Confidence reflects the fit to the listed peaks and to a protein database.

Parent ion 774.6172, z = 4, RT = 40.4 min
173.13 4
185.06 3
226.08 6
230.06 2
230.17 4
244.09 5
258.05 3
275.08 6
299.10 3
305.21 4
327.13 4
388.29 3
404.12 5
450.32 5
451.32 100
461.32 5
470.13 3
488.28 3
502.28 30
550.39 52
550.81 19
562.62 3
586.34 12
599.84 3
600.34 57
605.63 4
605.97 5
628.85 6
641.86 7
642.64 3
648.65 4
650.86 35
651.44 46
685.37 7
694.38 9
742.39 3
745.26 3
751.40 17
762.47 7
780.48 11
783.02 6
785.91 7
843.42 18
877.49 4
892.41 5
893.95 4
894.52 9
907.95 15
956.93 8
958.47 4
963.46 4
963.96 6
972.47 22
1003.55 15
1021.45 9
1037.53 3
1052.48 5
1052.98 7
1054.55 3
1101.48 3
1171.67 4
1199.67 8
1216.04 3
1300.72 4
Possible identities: {"[TMTpro]-RPTETNPVTS[Phospho]NSDEEC[Carbamidomethyl]NETVK[TMTpro]": 0.55, "[TMTpro]-RPTETNPVTSNS[Phospho]DEEC[Carbamidomethyl]NETVK[TMTpro]": 0.45}
Protein match: Transcriptional regulator ATRX (ATRX, P46100) | Location: 666-686 | Measured neutral mass: 3094.440 Da
Identified fragments (best match): int. NE-H2O at 226.08, int. NE at 244.09, int. C[Carbamidomethyl]N at 275.08, intact tag at 305.21, int. EC[Carbamidomethyl]N at 404.12, y1 at 451.32, b1 at 461.32, b6(2+) at 502.28, y2 at 550.39, b7(2+) at 550.81, b8(2+) at 600.34, b9-H2O(2+) at 641.86, b9(2+) at 650.86, y3 at 651.44, b10-H3PO4(2+) at 685.37, b11-H3PO4(2+) at 742.39, y4-H2O at 762.47, y4 at 780.48, b12-H3PO4(2+) at 785.91, b13-H3PO4(2+) at 843.42, y5-NH3 at 877.49, b13(2+) at 892.41, y5 at 894.52, b14-H3PO4(2+) at 907.95, b14(2+) at 956.93, b15-H3PO4(2+) at 972.47, b6 at 1003.55, b15(2+) at 1021.45, y6-NH3 at 1037.53, b16-H3PO4(2+) at 1052.48, b16-H3PO4(2+) 13C at 1052.98, y6 at 1054.55, b16(2+) at 1101.48, a8 at 1171.67, b8 at 1199.67, b9 at 1300.72

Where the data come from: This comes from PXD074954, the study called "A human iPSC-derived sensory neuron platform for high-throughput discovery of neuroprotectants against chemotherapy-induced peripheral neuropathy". This one is from Homo sapiens. The sample: run type: fraction series; extract: Fe-NTA phosphopeptide enrichment; fraction: 21. Digest: trypsin. Instrument and fragmentation method: Orbitrap Ascend, HCD.